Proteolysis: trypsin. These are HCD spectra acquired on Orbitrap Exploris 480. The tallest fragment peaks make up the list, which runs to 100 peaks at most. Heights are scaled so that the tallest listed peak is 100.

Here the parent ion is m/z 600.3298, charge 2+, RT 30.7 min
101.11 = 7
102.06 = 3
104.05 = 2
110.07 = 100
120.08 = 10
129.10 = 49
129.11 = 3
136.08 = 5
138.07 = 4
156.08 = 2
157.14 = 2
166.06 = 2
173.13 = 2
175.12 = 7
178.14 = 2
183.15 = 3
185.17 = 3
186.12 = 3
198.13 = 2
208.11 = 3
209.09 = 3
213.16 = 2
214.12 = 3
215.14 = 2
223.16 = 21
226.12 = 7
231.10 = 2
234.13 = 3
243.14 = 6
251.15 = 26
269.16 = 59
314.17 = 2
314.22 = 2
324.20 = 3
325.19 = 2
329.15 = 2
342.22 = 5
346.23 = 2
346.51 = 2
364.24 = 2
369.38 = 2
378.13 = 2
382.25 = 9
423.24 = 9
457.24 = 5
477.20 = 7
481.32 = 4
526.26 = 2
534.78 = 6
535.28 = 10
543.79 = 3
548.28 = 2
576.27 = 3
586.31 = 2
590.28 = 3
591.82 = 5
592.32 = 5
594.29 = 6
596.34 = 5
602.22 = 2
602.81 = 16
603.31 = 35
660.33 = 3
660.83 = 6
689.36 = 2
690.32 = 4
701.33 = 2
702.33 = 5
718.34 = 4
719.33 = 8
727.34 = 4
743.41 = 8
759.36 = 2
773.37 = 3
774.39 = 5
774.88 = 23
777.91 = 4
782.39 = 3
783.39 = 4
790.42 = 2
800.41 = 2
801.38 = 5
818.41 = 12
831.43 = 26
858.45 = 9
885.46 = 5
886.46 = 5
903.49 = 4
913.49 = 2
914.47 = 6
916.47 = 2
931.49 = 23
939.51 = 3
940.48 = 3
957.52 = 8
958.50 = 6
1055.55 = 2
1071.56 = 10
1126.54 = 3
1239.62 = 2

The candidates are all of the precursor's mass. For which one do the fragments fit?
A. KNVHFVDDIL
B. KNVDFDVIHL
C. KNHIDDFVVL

B. Matches among the b and y ions: 6 for A, 15 for B and 4 for C.

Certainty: near certain, 99%
Peak annotations: a1 at 101.11, Imm-H at 110.07, Imm-F at 120.08, int. VI-CO at 185.17, int. NV-CO at 186.12, int. VI at 213.16, int. NV at 214.12, b2-NH3 at 226.12, b2 at 243.14, y2-H2O at 251.15, y2 at 269.16, a3 at 314.22, b3-H2O at 324.20, b3-NH3 at 325.19, int. NVD at 329.15, b3 at 342.22, y3-H2O at 364.24, int. DFD at 378.13, y3 at 382.25, b4 at 457.24, int. VDFD at 477.20, y4 at 481.32, b9-NH3++ at 526.26, b9++ at 534.78, b5-H2O at 586.31, prec-NH3++ at 591.82, prec-NH3++ isotope at 592.32, y5 at 596.34, b6-H2O at 701.33, b6 at 719.33, y6 at 743.41, b7-H2O at 800.41, b7-NH3 at 801.38, b7 at 818.41, y7 at 858.45, a8 at 903.49, b8-H2O at 913.49, b8-NH3 at 914.47, b8 at 931.49, y8-H2O at 939.51, y8 at 957.52, y9 at 1071.56